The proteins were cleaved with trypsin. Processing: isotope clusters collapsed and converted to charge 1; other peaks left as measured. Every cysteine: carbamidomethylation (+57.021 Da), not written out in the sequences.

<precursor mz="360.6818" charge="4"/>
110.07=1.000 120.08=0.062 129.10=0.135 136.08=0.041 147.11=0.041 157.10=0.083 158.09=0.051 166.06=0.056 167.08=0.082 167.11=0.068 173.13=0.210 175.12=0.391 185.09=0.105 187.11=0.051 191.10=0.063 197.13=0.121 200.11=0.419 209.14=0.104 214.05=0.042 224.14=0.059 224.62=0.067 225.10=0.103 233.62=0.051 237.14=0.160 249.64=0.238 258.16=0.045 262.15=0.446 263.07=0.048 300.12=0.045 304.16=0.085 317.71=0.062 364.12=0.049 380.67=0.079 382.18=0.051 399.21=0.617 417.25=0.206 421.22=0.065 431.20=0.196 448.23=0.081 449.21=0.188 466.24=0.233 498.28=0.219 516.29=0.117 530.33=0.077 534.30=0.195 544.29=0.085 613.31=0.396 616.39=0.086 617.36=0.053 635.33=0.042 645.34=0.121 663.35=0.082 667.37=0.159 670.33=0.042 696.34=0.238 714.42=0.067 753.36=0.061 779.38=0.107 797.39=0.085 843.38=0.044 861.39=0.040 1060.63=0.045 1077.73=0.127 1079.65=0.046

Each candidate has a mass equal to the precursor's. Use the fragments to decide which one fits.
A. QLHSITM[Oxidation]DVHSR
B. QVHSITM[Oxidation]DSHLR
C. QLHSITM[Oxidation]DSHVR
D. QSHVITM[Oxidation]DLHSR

Candidate A, QLHSITM[Oxidation]DVHSR. Matched b and y ions by option: 12 for A, 1 for B, 9 for C and 5 for D.

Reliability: 99%
Peak annotations: 110.07 is imm(H); 399.21 is y3+; 262.15 is y2+; 200.11 is y3++; 613.31 is y5+; 175.12 is y1+; 249.64 is y4++; 696.34 is y6-CH4SO+; 466.24 is b4+; 498.28 is y4+; 431.20 is y7++; 449.21 is b4-NH3+; 237.14 is internal-VH; 209.14 is internal-VH-CO; 225.10 is internal-HS; 797.39 is y7-CH4SO+; 663.35 is b6-NH3+; 448.23 is b4-H2O+; 380.67 is y6++; 224.62 is b4-H2O++; 191.10 is y3-H2O++; 224.14 is b2-H2O+; 382.18 is y3-NH3+; 158.09 is y1-NH3+; 233.62 is b4++; 364.12 is internal-TM[Oxidation]D; 263.07 is internal-M[Oxidation]D; 843.38 is y7-H2O+; 861.39 is y7+